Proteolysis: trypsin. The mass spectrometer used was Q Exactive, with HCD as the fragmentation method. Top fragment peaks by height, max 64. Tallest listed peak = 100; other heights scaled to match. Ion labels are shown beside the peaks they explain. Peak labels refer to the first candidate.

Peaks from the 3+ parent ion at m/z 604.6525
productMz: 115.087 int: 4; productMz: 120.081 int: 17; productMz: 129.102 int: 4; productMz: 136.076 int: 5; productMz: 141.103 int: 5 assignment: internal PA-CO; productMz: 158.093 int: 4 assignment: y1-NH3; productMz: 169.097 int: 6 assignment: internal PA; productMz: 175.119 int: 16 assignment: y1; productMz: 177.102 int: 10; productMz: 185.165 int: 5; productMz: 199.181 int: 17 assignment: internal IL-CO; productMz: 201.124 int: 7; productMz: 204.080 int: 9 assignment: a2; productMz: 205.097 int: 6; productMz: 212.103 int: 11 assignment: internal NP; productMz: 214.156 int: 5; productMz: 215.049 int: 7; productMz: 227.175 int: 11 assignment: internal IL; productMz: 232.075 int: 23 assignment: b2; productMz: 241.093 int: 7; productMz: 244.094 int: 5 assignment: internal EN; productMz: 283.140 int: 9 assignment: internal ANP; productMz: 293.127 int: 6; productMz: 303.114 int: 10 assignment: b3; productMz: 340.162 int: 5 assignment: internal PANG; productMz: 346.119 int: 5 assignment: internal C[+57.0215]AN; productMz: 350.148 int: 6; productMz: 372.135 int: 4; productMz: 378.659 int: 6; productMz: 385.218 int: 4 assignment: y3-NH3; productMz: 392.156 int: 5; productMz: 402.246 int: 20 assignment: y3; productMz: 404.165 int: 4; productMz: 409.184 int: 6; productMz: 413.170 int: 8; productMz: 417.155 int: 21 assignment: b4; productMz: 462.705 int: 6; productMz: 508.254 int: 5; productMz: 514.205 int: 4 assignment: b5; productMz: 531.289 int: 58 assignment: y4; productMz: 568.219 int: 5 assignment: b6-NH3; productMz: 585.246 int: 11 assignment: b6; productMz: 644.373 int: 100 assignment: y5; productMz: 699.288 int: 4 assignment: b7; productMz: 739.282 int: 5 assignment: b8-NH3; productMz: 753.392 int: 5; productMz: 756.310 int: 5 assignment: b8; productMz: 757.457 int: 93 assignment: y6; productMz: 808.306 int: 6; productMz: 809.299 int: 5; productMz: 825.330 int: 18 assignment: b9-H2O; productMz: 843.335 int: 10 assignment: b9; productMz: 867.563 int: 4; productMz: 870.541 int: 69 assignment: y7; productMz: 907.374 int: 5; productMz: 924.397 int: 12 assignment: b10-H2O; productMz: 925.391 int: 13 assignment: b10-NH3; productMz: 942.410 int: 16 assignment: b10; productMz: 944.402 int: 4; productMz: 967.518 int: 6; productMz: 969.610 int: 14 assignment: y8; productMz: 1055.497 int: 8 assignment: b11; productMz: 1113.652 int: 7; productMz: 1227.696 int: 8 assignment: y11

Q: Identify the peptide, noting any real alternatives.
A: AC[+57.0215]ANPANGSVILLENLR
ID confidence: high

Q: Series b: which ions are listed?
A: b2, b3, b4, b5, b6, b7, b8, b9, b10 and b11.